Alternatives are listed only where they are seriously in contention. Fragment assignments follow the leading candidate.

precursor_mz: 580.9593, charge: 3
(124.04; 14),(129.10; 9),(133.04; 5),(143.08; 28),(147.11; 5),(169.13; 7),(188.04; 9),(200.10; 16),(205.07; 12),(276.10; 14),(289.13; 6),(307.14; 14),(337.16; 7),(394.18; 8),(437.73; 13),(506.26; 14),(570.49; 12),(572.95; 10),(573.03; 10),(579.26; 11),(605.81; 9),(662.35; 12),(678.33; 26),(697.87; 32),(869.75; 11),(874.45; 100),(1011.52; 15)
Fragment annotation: 129.10 is y1-H2O; 133.04 is imm. C(cam); 143.08 is b2; 147.11 is y1; 200.10 is b3; 205.07 is internal GM(ox); 276.10 is internal AGM(ox); 289.13 is y2-H2O; 307.14 is y2; 337.16 is internal AQH; 394.18 is y3; 437.73 is y8^2; 506.26 is y9^2; 579.26 is y5; 605.81 is y11^2; 662.35 is y12^2; 678.33 is y6; 697.87 is y13^2; 874.45 is y8; 1011.52 is y9
Putative peptide: AAGM(ox)ALAQHPVVNASC(cam)K, probability 99%
Modified residues: oxidation on M4 and carbamidomethylation on C16; Theoretical neutral mass: 1739.8447 Da; Precursor mass error: +6.5 ppm; Share of listed intensity explained: 83%; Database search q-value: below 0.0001; Precursor neutral mass: 1739.856 Da; Order not shown by the fragments: A7-Q8, P10-V11, N13-A14

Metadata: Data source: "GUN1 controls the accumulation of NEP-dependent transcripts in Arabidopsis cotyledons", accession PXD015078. Sample origin: Arabidopsis thaliana. Sample details: strain: Col-0; genotype: wild type; material: seedlings (cotyledons); treatment: lincomycin; time: 6 days after sowing; extract: soluble protein fraction. The proteins underwent trypsin digestion. For these measurements the instrument was Q Exactive.